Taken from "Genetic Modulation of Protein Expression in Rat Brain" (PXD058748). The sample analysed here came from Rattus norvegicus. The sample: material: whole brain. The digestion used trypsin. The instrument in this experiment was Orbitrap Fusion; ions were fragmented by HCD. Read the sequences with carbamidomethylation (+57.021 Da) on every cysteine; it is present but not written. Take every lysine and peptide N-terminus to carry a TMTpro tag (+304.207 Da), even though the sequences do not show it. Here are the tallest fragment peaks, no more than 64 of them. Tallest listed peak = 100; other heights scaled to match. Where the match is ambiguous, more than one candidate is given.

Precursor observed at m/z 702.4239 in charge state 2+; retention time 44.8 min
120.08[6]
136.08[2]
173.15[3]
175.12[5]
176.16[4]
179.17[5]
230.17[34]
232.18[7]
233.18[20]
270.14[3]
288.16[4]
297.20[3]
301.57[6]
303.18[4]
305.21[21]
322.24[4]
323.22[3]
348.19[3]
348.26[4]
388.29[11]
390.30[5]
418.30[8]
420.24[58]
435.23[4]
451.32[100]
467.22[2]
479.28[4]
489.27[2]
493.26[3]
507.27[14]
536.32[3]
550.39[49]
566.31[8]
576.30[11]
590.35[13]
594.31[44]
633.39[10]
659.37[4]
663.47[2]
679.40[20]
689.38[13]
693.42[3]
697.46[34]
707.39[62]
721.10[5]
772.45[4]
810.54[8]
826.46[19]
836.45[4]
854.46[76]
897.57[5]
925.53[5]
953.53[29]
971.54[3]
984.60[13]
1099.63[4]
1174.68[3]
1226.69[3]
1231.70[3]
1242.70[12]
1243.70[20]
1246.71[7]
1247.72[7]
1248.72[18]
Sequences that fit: {"DSSLFVK": 0.99}
PTMs: only the fixed ones
Elemental formula: C52[13C]14H108N10[15N]4O18
Monoisotopic mass: 1402.8317 Da
Precursor mass error: +1.1 ppm
Share of listed intensity explained: 71%
From protein: CDC42 effector protein (Rho GTPase binding) 4 (Predicted), isoform CRA_a (Cdc42ep4, A0A8I5Y758)
Protein's organism: Rattus norvegicus
Order taken from the database: none
Peak annotations:
451.32 y1+
854.46 b5+
707.39 b4+
420.24 b1+
550.39 y2+
594.31 b3+
697.46 y3+
953.53 b6+
305.21 tag ion
679.40 a4+
826.46 a5+
507.27 b2+
984.60 y6+
689.38 b4-H2O+
576.30 b3-H2O+
810.54 y4+
566.31 a3+
120.08 imm. F
925.53 a6+
897.57 y5+
479.28 a2+
836.45 b5-H2O+
435.23 int SSLF
288.16 int SSL
693.42 precursor-H2O++
270.14 int SSL-H2O
348.19 int SLF